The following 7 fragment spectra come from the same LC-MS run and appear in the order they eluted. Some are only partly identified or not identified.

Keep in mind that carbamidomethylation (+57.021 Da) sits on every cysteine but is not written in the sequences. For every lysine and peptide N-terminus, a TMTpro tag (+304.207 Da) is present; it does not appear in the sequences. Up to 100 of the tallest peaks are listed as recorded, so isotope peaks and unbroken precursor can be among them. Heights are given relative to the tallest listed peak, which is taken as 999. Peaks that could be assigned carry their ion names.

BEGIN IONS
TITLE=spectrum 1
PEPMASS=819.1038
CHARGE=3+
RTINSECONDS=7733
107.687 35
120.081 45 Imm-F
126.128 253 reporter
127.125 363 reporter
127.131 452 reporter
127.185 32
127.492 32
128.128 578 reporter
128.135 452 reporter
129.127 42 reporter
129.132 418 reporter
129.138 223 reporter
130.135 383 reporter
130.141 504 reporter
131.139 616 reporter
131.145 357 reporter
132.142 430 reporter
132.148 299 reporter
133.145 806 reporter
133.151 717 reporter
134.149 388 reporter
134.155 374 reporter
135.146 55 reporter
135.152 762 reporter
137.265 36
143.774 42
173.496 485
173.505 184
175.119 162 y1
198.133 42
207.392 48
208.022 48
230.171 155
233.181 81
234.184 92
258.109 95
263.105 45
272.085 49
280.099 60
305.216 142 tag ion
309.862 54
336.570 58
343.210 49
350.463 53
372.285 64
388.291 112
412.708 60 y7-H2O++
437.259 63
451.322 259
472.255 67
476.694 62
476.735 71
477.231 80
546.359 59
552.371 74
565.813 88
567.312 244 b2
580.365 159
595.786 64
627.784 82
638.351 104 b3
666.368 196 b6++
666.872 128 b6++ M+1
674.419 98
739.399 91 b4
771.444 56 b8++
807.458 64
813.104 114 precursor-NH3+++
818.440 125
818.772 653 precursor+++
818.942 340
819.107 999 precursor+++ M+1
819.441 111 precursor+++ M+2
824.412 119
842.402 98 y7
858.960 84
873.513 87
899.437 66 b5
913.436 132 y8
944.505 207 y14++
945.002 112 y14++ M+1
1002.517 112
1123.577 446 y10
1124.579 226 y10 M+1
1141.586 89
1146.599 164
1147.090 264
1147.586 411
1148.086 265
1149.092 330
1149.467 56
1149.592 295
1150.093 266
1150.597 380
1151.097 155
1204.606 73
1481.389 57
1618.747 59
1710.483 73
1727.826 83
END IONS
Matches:
* FDATCKPLASTTQYSR selected as M+1 (prob. 0.99)
Chemical formula: C95[13C]14H174N24[15N]4O33S
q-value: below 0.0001

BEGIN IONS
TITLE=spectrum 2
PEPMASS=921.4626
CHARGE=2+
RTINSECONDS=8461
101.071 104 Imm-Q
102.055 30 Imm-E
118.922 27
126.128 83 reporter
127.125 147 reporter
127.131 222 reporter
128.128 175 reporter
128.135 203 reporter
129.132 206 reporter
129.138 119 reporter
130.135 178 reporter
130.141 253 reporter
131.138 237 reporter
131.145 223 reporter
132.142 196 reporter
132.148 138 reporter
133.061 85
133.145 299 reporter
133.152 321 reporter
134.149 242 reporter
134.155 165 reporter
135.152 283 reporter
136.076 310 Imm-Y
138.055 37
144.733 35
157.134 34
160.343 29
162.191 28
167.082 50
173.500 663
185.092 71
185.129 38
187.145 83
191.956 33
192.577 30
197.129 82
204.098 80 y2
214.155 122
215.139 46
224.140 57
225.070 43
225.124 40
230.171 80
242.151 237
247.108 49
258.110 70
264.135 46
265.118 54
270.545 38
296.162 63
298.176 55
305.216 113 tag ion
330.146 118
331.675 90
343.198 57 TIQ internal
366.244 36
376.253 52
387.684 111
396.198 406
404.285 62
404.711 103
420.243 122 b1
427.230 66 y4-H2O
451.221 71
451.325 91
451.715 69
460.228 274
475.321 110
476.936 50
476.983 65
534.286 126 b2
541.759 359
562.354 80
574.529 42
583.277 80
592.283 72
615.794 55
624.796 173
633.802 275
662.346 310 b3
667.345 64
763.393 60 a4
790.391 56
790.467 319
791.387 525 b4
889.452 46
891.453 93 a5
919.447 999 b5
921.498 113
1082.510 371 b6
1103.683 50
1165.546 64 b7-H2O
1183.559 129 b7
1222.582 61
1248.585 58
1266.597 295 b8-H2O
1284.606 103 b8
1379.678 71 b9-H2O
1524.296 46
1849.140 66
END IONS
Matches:
* DNQEQYTTIQIAN (prob. 0.99)
Chemical formula: C72[13C]7H125N19[15N]2O29
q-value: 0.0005
Termini: one end was not made by the enzyme

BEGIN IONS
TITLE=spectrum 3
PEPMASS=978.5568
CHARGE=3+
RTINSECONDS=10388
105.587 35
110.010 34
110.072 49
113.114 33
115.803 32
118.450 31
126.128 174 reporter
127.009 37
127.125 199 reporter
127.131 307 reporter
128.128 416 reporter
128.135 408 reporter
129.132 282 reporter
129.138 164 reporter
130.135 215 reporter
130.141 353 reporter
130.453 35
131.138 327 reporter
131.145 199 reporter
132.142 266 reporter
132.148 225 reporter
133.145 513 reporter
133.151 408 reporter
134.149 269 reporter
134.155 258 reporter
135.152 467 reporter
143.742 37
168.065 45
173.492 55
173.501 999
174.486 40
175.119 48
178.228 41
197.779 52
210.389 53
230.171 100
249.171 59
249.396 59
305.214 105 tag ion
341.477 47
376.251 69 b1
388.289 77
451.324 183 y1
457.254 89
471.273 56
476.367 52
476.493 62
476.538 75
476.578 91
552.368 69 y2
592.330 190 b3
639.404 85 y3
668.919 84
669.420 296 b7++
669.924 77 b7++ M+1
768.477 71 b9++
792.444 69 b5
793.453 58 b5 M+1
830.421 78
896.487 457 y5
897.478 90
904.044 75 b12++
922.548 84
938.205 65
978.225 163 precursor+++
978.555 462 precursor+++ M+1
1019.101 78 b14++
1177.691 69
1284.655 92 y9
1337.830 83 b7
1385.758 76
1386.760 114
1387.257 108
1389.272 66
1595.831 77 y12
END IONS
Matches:
* ATDLSLKPTLSATEPCSTK selected as M+1 (prob. 0.99)
Chemical formula: C109[13C]21H221N25[15N]6O41S
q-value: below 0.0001

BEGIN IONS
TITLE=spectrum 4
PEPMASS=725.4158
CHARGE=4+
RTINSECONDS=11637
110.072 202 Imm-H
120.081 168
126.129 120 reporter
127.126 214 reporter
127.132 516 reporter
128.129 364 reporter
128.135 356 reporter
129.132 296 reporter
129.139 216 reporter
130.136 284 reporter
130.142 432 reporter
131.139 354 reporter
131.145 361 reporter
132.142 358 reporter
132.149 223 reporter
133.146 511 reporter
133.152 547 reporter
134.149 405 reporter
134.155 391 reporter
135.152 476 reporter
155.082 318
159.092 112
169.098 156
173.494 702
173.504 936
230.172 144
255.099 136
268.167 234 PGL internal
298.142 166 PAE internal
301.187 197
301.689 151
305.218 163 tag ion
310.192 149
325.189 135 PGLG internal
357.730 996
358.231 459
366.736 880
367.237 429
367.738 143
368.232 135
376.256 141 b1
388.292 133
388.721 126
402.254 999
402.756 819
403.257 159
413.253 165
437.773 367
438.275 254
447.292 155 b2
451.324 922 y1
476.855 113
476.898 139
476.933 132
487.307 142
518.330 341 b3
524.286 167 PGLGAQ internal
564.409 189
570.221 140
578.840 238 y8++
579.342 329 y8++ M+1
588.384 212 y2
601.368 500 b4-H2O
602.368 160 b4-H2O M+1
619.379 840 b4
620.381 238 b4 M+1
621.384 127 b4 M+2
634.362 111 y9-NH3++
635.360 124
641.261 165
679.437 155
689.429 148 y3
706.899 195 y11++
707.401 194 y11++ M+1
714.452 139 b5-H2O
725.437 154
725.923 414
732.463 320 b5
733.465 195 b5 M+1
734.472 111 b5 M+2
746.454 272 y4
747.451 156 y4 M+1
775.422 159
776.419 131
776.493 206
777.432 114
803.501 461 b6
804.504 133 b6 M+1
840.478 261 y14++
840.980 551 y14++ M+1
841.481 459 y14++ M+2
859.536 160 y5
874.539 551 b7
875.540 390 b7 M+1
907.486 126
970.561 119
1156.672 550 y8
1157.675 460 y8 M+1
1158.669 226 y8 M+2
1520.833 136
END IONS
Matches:
* AAATLAAVSGTPGLGAQPAELGTHK selected as M+1 (prob. 0.99)
Chemical formula: C115[13C]14H215N31[15N]4O39
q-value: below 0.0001

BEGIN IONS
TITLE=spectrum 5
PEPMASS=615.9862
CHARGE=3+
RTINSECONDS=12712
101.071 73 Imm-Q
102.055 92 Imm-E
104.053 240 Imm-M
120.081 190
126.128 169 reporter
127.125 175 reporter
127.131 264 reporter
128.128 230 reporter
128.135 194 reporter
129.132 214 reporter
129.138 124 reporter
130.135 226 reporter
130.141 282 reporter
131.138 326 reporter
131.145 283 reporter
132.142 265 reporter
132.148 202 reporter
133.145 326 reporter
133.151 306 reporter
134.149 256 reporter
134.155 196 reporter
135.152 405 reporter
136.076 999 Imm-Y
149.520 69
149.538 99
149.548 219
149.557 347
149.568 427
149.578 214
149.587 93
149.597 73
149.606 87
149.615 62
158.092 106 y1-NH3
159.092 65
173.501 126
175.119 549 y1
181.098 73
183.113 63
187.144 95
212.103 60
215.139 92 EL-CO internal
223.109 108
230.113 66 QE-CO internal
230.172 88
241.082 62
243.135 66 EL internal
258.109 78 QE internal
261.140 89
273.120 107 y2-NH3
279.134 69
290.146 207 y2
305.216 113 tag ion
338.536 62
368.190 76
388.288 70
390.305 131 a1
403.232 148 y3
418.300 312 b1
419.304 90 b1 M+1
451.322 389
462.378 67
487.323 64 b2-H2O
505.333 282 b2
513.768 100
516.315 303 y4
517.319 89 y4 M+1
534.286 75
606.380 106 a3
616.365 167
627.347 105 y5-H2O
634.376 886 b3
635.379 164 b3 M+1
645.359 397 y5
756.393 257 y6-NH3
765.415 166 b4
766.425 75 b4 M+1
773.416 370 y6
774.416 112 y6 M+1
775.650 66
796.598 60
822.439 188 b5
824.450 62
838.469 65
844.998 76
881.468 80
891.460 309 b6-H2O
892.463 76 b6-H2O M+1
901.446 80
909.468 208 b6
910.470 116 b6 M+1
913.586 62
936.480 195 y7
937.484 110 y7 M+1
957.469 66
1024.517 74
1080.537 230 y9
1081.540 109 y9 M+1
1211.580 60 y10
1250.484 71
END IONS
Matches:
* ISEMGSYQELLDR selected as M+1 (prob. 0.99)
Chemical formula: C73[13C]7H130N18[15N]2O27S
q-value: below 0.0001

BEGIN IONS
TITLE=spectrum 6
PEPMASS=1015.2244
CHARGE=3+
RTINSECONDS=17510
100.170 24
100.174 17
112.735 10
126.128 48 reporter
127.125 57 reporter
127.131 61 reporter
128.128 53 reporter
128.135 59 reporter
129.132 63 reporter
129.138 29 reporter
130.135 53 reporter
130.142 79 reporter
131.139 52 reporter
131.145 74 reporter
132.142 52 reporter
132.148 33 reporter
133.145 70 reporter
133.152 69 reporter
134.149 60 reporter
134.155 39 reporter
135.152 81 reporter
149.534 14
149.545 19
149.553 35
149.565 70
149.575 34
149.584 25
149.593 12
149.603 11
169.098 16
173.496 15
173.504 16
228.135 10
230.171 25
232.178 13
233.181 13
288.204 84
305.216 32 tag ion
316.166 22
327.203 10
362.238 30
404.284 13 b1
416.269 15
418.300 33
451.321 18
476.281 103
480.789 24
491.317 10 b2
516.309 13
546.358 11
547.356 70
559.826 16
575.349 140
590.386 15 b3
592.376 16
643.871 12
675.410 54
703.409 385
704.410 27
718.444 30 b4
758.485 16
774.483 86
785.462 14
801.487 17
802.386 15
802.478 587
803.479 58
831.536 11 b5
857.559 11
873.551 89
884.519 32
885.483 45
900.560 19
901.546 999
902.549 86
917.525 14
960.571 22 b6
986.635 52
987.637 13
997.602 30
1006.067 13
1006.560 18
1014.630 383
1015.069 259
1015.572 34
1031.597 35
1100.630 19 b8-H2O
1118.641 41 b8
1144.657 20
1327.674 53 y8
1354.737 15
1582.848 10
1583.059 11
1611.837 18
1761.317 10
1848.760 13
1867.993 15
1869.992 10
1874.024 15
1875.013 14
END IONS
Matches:
* VSVQLEASPAFLAVPEKEQETY (prob. 0.90)
Chemical formula: C126[13C]14H221N27[15N]4O43
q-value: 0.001
Termini: one end was not made by the enzyme

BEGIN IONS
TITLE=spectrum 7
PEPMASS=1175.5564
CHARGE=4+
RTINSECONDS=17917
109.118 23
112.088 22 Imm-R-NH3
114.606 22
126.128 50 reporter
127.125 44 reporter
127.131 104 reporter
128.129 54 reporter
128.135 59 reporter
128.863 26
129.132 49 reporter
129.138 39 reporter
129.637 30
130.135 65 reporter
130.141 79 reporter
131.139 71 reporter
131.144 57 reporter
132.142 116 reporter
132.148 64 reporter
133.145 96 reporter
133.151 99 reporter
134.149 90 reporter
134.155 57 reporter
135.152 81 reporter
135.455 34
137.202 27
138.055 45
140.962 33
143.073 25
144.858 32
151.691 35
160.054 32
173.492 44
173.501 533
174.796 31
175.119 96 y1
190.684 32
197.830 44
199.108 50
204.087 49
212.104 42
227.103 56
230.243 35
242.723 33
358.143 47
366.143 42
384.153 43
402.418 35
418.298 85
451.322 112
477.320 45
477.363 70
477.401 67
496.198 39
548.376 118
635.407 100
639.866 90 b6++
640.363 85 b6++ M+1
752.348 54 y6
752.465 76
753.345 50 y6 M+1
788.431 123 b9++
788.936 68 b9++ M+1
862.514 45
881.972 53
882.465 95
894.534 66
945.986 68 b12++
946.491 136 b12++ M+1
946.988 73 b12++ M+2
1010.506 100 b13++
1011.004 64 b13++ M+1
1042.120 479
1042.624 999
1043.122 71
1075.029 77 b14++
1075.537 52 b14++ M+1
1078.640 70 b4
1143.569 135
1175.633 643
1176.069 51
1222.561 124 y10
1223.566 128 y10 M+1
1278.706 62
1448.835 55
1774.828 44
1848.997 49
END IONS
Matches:
* KEPDAEPAEGEEEEAQAATTDAPN(+0.98)GDLTPEMILSMMDR selected as M+1 (prob. 0.40)
* KEPDAEPAEGEEEEAQAATTDAPNGDLTPEMILSMMDR selected as M+2 (prob. 0.20)

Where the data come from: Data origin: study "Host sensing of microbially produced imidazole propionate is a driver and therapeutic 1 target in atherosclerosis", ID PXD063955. Source organism: Mus musculus. The digesting enzyme was trypsin. For these measurements the instrument was Orbitrap Fusion and fragmentation was done by HCD.